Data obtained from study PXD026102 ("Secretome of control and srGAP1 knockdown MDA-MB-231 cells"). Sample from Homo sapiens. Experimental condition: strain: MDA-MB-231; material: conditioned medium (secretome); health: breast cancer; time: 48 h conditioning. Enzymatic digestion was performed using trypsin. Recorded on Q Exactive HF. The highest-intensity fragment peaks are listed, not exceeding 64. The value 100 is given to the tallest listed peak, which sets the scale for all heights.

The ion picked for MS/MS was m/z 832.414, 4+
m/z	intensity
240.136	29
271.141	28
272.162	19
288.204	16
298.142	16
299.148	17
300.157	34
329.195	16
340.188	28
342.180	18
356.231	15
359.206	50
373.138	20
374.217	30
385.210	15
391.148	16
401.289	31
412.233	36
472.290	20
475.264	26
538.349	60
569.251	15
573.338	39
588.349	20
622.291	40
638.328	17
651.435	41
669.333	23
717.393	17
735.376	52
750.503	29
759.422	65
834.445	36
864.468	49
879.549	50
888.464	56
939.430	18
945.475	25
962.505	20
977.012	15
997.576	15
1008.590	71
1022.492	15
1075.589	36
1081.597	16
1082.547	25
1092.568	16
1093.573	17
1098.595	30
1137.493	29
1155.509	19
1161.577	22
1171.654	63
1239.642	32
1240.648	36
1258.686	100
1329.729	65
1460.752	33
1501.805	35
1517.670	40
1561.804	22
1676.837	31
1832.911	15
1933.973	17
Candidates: {"AVEKFGEENIEVYHSYFWPLEWTIPSR": "90%"}
Modifications: none; Intensity explained: 19%; Protein match: Thioredoxin reductase 1, cytoplasmic (TXNRD1, Q16881); Organism: Homo sapiens
Peak labels: y3 +PSR = 359.21 | y4 +I = 472.29 | y5 +T = 573.34 | y6 +W = 759.42 | y7 +E = 888.46 | y9 +PL = 1098.60 | b3 +AVE = 300.16 | b25 3+ = 1022.49 | y3-NH3 = 342.18 | b16-H2O 2+ = 939.43 | a3 = 272.16